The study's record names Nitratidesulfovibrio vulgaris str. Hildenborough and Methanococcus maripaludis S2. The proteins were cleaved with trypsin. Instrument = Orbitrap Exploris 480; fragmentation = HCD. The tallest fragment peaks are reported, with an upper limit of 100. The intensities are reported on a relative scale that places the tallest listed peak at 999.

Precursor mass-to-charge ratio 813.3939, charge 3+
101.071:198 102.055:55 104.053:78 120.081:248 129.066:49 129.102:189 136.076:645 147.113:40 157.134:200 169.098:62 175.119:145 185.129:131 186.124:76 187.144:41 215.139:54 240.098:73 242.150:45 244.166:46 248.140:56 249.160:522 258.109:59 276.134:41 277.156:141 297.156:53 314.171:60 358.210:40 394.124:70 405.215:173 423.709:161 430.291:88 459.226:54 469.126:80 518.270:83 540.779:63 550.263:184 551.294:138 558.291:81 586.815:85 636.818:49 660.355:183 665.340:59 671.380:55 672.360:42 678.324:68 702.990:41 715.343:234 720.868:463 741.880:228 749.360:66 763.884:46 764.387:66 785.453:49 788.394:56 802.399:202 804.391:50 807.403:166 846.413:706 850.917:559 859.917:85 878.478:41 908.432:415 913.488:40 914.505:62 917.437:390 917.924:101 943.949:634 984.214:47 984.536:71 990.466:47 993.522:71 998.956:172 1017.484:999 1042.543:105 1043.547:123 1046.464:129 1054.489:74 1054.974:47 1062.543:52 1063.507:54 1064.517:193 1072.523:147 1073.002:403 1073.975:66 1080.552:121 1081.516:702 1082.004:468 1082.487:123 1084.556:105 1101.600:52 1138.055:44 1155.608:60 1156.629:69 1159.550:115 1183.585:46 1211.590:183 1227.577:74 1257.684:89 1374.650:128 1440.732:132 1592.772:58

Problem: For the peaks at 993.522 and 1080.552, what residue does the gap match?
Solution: The spacing comes out at 87.030. That corresponds to serine (S), residue mass 87.032.

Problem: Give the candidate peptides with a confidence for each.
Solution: VRYIQFADSMYFAPAQPYDR [99%]

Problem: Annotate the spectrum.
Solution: Q immonium = 101.071, M immonium = 104.053, b2-NH3++ = 120.081, Y immonium = 136.076, y1 = 175.119, internal PAQ = 297.156, internal YIQ = 405.215, y7++ = 423.709, y8++ = 459.226, b9++ = 540.779, y4 = 550.263, y5 = 678.324, y6 = 749.360, y7 = 846.413, b7 = 878.478, y8 = 917.437, b8 = 993.522, b9-H2O = 1062.543, b9-NH3 = 1063.507, y9 = 1064.517, b9 = 1080.552, b10 = 1211.590, y10 = 1227.577, b11 = 1374.650, b13 = 1592.772

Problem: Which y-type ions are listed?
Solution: y1, y4, y5, y6, y7, y8, y9 and y10.